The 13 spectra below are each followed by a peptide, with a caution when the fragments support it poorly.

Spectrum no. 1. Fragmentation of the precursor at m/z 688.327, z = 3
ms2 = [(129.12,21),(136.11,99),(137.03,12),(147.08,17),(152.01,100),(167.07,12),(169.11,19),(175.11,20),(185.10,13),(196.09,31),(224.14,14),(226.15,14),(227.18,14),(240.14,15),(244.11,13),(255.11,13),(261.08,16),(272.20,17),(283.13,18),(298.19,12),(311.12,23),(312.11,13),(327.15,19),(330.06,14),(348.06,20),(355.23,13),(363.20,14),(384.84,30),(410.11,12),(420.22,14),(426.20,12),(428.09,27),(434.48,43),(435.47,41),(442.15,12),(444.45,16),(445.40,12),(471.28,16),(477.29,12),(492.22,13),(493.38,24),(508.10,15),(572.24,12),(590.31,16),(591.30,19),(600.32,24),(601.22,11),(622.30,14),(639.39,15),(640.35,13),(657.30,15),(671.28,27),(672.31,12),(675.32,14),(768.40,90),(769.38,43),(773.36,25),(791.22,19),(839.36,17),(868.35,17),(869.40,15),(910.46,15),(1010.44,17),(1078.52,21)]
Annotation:
- 768.40: y7
- 769.38: y7 M+1
- 384.84: y7^2
- 671.28: y6
- 600.32: y5
- 493.38: b10^2
- 311.12: a4
- 1078.52: y11
- 175.11: y1
- 791.22: b8
- 839.36: y8
- 272.20: y2
- 471.28: y4
- 639.39: b14-H2O^2
- 910.46: y9
- 420.22: y8^2
- 255.11: y2-NH3
- 426.20: b5
- 672.31: y6 M+1
- 601.22: y5 M+1
Likeliest peptide: GPSPSS(ph)PTPPPAAAPAEQAPR
Assignment confidence: low, 60%
Alternative assignments: GPSPSSPT(ph)PPPAAAPAEQAPR, very low, 20%; GPS(ph)PSSPTPPPAAAPAEQAPR, very low, 15%
Protein match: Glucocorticoid-induced transcript 1 protein (Glcci1, Q8K3I9)

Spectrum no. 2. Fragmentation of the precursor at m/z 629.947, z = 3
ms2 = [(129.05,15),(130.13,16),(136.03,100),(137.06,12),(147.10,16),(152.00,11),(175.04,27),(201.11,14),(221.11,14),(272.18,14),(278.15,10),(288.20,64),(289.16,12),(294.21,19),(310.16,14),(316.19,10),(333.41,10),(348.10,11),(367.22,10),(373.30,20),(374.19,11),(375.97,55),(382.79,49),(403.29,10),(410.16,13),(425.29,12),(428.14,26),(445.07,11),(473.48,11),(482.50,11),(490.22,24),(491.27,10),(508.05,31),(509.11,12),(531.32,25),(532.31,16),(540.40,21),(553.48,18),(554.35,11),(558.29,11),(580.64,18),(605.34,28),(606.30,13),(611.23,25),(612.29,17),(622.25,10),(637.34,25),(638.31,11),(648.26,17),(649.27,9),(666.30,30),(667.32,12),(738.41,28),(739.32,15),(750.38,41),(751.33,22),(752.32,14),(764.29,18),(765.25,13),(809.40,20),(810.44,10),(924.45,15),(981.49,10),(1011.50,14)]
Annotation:
- 288.20: y2
- 382.79: b6^2
- 666.30: b6-H3PO4
- 738.41: y6
- 175.04: y1
- 637.34: y5
- 531.32: b9-H2O^2
- 490.22: y4
- 540.40: b9^2
- 809.40: y7
- 294.21: b2
- 764.29: b6
- 739.32: y6 M+1
- 924.45: y8
- 1011.50: y9
- 667.32: b6-H3PO4 M+1
- 638.31: y5 M+1
- 810.44: y7 M+1
- 403.29: y3
Likeliest peptide: RHS(ph)TSDLSDATFSDIR
Assignment confidence: low, 60%
Alternative assignments: RHST(ph)SDLSDATFSDIR, very low, 20%; RHSTS(ph)DLSDATFSDIR, very low, 15%
Protein match: Rho GTPase-activating protein 23 (Arhgap23, Q69ZH9)

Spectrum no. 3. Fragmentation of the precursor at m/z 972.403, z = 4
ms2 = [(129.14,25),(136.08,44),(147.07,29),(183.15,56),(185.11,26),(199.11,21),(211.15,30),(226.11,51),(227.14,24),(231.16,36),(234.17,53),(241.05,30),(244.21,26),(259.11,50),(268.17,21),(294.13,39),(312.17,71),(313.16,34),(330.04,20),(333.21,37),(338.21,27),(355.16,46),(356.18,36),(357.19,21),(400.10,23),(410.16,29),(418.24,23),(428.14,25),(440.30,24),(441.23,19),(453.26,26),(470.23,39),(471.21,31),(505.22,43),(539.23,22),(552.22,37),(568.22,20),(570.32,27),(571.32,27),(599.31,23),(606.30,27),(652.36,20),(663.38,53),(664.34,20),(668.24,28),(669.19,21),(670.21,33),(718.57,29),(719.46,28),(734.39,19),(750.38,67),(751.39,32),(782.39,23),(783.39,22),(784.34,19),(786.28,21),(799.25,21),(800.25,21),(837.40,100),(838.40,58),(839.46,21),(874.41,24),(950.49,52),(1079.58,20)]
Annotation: none
Likeliest peptide: no peptide assigned

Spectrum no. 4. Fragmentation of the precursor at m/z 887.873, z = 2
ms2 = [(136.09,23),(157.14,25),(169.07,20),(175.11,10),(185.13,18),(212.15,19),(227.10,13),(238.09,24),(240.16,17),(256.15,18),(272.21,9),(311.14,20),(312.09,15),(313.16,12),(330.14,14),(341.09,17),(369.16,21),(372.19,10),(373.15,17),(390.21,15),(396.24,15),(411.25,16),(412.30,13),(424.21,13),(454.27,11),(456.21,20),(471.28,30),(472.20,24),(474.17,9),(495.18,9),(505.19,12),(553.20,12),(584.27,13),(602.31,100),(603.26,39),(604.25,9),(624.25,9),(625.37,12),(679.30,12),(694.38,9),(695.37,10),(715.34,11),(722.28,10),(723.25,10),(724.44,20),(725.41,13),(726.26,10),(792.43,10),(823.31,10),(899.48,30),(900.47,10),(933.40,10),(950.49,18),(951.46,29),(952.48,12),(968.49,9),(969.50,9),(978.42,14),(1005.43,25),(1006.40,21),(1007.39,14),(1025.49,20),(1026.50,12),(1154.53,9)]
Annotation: none
Likeliest peptide: not identified

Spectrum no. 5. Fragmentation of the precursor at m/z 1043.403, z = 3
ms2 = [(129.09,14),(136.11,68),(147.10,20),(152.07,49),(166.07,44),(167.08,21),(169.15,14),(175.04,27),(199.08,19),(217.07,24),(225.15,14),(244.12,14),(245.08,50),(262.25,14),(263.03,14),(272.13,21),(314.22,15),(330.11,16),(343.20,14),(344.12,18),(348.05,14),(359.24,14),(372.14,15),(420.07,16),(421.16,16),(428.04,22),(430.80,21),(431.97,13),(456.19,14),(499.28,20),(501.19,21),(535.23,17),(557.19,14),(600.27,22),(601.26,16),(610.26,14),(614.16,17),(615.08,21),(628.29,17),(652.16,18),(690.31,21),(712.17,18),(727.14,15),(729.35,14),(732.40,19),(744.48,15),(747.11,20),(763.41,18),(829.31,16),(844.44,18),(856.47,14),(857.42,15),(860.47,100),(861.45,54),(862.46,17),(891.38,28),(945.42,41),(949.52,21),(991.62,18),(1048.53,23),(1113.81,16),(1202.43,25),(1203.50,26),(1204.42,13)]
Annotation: none
Likeliest peptide: unidentified

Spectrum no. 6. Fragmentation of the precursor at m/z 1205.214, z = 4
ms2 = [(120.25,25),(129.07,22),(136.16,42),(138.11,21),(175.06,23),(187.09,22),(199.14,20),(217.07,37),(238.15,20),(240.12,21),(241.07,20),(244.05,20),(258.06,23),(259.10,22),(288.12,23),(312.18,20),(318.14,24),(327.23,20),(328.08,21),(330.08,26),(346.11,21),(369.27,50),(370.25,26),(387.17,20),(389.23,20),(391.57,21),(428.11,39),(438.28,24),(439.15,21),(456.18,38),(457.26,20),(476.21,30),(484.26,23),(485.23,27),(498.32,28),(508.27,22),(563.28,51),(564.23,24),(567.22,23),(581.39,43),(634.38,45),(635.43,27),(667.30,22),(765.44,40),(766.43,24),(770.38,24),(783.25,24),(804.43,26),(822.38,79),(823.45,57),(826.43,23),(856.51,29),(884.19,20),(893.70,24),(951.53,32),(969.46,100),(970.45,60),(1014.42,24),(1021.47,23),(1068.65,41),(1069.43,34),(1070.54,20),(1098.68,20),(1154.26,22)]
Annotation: none
Likeliest peptide: unknown

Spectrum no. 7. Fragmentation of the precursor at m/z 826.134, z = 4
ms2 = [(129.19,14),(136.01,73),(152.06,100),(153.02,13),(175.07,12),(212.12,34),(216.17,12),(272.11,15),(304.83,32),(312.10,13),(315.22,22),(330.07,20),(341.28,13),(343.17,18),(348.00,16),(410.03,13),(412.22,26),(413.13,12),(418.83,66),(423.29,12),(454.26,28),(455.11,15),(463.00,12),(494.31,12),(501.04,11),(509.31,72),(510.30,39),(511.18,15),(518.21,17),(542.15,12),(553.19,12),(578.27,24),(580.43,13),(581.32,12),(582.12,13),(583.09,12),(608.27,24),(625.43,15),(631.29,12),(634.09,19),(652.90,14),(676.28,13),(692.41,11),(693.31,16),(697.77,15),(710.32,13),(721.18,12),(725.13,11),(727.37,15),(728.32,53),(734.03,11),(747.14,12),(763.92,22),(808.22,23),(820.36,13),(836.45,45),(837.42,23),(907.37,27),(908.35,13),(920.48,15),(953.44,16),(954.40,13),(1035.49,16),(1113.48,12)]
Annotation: none
Likeliest peptide: unknown

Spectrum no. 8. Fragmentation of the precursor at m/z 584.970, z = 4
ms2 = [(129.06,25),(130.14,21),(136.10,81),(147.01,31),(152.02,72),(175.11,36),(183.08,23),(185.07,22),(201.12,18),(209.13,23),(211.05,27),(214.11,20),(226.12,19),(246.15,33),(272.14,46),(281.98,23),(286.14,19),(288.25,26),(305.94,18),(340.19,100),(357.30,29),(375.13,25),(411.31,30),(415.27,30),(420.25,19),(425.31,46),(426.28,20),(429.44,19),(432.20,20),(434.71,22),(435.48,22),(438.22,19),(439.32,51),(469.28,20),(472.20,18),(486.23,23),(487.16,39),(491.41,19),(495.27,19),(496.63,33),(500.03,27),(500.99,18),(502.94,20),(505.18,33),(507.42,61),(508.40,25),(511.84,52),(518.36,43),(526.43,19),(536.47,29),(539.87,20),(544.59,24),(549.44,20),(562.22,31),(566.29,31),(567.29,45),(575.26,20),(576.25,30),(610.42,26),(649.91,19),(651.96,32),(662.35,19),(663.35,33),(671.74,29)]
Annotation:
- 425.31: y3
- 272.14: b4^2
- 518.36: y9^2
- 175.11: y1
- 663.35: y5
- 651.96: b9^2
- 562.22: y4
- 415.27: b3
- 288.25: y2
- 129.06: a1
- 420.25: b6^2
- 286.14: b2
Likeliest peptide: REEQT(ph)DT(ph)S(ph)DGESVTHHIR
Assignment confidence: very low, 30%
Alternative assignments: REEQT(ph)DTS(ph)DGES(ph)VTHHIR, very low, 20%; REEQTDT(ph)S(ph)DGES(ph)VTHHIR, very low, 15%; REEQT(ph)DT(ph)SDGES(ph)VTHHIR, very low, 15%; none of these, very low, 20%

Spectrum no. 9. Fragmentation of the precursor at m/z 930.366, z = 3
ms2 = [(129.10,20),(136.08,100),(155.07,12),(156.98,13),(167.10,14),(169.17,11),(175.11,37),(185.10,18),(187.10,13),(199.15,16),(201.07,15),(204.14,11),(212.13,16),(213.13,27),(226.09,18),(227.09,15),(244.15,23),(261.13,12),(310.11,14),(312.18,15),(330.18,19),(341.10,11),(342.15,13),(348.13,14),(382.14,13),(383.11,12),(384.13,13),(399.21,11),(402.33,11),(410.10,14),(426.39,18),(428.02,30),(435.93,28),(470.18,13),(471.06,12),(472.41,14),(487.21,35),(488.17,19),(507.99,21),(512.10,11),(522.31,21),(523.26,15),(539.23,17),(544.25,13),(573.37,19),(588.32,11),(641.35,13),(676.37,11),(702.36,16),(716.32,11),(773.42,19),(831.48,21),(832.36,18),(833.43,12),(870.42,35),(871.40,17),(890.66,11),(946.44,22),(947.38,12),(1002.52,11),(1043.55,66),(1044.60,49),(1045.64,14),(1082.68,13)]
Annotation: none
Likeliest peptide: unassigned

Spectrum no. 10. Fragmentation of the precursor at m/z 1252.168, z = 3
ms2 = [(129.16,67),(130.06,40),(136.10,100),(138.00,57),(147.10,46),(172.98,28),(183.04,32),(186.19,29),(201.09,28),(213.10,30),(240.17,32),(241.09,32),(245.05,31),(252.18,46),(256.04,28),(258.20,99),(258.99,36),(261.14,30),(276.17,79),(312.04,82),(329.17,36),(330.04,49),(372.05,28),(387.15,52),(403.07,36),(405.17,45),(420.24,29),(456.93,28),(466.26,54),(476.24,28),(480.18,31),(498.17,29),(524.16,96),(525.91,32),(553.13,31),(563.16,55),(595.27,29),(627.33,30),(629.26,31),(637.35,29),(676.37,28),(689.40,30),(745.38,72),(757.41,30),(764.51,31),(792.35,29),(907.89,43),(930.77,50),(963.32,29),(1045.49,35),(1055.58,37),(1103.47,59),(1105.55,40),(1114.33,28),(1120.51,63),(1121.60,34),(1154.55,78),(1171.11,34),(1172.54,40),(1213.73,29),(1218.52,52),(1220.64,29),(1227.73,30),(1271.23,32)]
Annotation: none
Likeliest peptide: no peptide assigned

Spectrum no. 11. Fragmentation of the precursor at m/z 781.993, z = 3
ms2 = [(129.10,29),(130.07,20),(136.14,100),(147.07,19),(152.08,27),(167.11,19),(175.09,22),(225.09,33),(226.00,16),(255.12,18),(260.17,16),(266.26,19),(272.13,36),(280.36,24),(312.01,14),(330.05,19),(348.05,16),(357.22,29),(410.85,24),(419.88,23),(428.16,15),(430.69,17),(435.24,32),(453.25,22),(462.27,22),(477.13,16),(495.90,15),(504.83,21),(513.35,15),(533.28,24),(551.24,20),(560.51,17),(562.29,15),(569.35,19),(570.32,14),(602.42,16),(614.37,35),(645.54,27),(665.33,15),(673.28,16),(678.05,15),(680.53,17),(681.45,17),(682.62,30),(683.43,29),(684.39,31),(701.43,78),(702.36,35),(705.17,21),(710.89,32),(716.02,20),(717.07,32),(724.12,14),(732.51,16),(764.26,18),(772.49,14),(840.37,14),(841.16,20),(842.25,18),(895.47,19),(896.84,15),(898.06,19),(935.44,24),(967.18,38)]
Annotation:
- 701.43: y6
- 272.13: y2
- 702.36: y6 M+1
- 614.37: y5
- 419.88: y7^2
- 175.09: y1
- 895.47: y8
- 898.06: y16^2
- 255.12: y2-NH3
- 732.51: y13^2
- 562.29: y10^2 or b10-H3PO4^2
- 513.35: y4
- 840.37: y15^2
Likeliest peptide: T(ph)NSS(ph)DSERSPDLGHSTQIPR
Assignment confidence: low, 45%
Alternative assignments: T(ph)NS(ph)SDSERSPDLGHSTQIPR, very low, 35%; TNS(ph)S(ph)DSERSPDLGHSTQIPR, very low, 15%
Protein match: Phosphofurin acidic cluster sorting protein 1 (Pacs1, Q8K212)

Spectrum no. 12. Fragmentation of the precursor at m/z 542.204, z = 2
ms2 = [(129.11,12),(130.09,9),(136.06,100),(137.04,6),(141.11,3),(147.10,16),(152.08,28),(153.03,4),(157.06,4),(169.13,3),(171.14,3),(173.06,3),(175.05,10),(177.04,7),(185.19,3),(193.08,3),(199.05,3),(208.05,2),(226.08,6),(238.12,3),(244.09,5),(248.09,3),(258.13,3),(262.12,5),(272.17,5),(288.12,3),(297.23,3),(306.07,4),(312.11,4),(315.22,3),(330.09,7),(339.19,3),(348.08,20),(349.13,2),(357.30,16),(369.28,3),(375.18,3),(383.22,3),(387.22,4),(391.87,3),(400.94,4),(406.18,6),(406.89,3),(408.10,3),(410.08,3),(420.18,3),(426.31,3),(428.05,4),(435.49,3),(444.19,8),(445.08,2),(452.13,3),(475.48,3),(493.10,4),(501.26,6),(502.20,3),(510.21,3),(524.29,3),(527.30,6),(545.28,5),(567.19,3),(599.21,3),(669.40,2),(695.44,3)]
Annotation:
- 357.30: y3-H2O
- 147.10: y1 or a2
- 129.11: y1-H2O
- 175.05: b2
- 262.12: y2
- 545.28: y5-H3PO4
- 157.06: b2-H2O
- 375.18: y3
Likeliest peptide: SSS(ph)VTS(ph)IDK
Assignment confidence: medium, 70%
Alternative assignments: SSS(ph)VT(ph)SIDK, very low, 15%; none of these, very low, 15%
Protein match: Syntaxin-binding protein 5 (Stxbp5, Q8K400)

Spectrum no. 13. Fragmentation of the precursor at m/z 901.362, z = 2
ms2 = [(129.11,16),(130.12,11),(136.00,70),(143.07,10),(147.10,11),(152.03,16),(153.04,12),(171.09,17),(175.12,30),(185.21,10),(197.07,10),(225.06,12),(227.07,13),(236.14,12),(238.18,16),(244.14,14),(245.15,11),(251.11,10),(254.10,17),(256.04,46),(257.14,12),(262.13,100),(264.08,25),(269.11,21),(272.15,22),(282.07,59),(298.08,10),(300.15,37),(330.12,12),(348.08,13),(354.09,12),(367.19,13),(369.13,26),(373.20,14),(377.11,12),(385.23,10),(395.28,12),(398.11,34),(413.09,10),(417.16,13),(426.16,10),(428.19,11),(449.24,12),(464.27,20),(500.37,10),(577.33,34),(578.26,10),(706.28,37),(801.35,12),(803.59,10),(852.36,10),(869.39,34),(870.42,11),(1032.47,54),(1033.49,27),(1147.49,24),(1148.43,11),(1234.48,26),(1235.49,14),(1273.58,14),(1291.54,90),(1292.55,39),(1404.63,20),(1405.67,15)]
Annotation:
- 262.13: y2
- 1291.54: y11
- 136.00: imm. Y
- 1032.47: y8
- 1292.55: y11 M+1
- 300.15: b3-H3PO4
- 706.28: y6
- 869.39: y7
- 398.11: b3
- 577.33: y5
- 175.12: y1
- 1033.49: y8 M+1
- 1234.48: y10
- 1147.49: y9
- 269.11: b2
- 1404.63: y12
- 464.27: y4
- 171.09: b2-H3PO4
- 1405.67: y12 M+1
- 1235.49: y10 M+1
- 244.14: y2-H2O
- 1273.58: y11-H2O
- 377.11: y3
- 870.42: y7 M+1
- 1148.43: y9 M+1
- 413.09: b4-H3PO4
- 251.11: b2-H2O
- 578.26: y5 M+1
Likeliest peptide: ST(ph)ELGSDYYELSDSR
Assignment confidence: low, 60%
Alternative assignments: S(ph)TELGSDYYELSDSR, very low, 35%
Protein match: Microtubule-associated protein 2 (Map2, P20357)

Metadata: Species sampled: Mus musculus. Spectrometer: Orbitrap Fusion Lumos. The fragment scans are low resolution (about ±0.5 m/z).